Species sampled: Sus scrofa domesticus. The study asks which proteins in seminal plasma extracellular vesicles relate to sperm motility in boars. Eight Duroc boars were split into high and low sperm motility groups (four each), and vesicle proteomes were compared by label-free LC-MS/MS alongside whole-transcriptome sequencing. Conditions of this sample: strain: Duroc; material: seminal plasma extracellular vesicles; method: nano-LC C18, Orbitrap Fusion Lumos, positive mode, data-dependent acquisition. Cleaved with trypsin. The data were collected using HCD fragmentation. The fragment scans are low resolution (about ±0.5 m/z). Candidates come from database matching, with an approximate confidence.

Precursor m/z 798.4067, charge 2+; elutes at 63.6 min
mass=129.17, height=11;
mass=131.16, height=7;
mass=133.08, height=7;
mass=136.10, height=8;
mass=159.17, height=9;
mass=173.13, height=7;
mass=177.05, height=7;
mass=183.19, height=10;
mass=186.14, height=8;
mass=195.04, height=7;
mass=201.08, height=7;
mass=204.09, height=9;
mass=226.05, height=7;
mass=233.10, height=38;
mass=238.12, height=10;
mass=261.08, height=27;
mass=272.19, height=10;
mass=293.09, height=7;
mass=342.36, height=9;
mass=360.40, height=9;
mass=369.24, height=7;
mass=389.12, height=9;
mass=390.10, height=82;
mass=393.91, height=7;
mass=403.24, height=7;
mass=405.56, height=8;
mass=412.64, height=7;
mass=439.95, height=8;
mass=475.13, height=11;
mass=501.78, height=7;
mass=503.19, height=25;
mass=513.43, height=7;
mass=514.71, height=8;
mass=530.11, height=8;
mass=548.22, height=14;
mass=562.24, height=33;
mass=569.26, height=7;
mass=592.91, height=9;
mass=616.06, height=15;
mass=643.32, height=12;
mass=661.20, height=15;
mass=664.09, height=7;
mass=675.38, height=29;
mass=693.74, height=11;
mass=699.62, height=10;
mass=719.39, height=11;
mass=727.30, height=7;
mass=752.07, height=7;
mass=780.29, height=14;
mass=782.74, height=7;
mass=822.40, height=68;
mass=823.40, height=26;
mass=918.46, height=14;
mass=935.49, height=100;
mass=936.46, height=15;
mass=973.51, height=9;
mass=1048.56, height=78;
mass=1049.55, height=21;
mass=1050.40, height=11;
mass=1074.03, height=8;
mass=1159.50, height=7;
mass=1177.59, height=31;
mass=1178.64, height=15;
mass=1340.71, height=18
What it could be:
1. ASPYEIIFLRDSQG [confident]
Mods: none; Theoretical neutral mass: 1594.7991 Da; Precursor mass error: -0.2 ppm; Intensity explained: 55%; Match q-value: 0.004; Measured neutral mass: 1594.799 Da
Interpreted peaks: [(131.16, "a2"), (136.10, "Imm-Y"), (159.17, "b2"), (186.14, "y2-H2O"), (204.09, "y2"), (238.12, "b3-H2O"), (389.12, "y4-NH3"), (530.11, "b5-H2O"), (548.22, "b5"), (562.24, "y5"), (643.32, "b6-H2O"), (661.20, "b6"), (675.38, "y6"), (719.39, "y12^2"), (822.40, "y7"), (823.40, "y7+i"), (918.46, "y8-NH3"), (935.49, "y8"), (936.46, "y8+i"), (1048.56, "y9"), (1049.55, "y9+i"), (1159.50, "y10-H2O"), (1177.59, "y10"), (1178.64, "y10+i"), (1340.71, "y11")]